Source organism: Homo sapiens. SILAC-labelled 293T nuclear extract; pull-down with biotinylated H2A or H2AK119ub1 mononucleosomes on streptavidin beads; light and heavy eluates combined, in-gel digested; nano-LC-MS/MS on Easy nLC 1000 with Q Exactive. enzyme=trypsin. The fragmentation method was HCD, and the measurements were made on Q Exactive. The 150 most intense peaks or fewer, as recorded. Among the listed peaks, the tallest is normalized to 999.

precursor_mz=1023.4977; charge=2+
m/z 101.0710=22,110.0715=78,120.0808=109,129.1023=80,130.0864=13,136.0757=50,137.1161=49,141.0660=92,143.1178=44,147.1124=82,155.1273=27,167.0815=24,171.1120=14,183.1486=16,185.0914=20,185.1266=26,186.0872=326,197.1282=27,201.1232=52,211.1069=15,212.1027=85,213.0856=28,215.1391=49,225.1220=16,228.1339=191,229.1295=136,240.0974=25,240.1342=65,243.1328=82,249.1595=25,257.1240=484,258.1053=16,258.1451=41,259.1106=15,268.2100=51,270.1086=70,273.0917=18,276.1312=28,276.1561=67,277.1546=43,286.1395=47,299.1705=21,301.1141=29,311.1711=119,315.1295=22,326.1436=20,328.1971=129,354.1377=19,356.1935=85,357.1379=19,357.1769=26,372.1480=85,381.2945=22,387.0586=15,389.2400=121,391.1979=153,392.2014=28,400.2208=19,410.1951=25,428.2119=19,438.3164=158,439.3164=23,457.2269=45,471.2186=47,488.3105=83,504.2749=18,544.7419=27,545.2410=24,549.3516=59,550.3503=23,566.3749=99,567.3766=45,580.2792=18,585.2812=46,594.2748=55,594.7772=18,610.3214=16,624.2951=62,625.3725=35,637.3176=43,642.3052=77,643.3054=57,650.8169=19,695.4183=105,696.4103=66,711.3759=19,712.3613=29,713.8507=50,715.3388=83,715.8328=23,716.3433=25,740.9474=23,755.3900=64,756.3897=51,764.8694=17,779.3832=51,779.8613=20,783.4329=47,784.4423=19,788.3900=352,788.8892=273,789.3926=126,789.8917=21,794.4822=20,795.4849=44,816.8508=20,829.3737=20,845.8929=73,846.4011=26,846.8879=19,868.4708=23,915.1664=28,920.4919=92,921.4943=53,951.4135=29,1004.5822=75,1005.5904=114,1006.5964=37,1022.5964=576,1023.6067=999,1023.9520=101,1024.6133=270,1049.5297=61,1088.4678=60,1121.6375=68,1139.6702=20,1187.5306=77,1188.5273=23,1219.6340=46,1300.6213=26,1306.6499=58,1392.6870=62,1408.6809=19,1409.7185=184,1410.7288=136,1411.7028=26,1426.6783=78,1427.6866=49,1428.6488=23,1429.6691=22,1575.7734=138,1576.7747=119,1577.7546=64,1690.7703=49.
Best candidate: GGAAVDPD[+57.0215]SGLEHSAHVLEK
Probability: 70%
Measured neutral mass: 2044.981 Da
Peaks accounted for:
- 147.1124: y1
- 276.1561: y2
- 389.2400: y3
- 488.3105: y4
- 625.3725: y5
- 696.4103: y6
- 783.4329: y7
- 920.4919: y8
- 1049.5297: y9
- 1219.6340: y11
- 610.3214: y11++
- 1306.6499: y12
- 1575.7734: y14
- 788.3900: y14++
- 1690.7703: y15
- 845.8929: y15++
- 186.0872: b3
- 257.1240: b4
- 356.1935: b5
- 471.2186: b6
- 779.8613: b16++
- 829.3737: b17++
- 129.1023: y1-H2O
- 130.0864: y1-NH3
- 258.1451: y2-H2O
- 779.3832: y14-H2O++
- 229.1295: a4
- 328.1971: a5
- 286.1395: internal-AVD
- 299.1705: internal-GAAV
- 354.1377: internal-EHS
- 357.1379: internal-PD[+57.0215]S
- 357.1769: internal-AAVD
- 110.0715: Imm-H
- 784.4423: y7 isotope
- 788.8892: y14++ isotope
- 789.3926: y14++ 2nd isotope
- 789.8917: y14++ 3rd isotope
- 846.4011: y15++ isotope
- 921.4943: y8 isotope
- 1576.7747: y14 isotope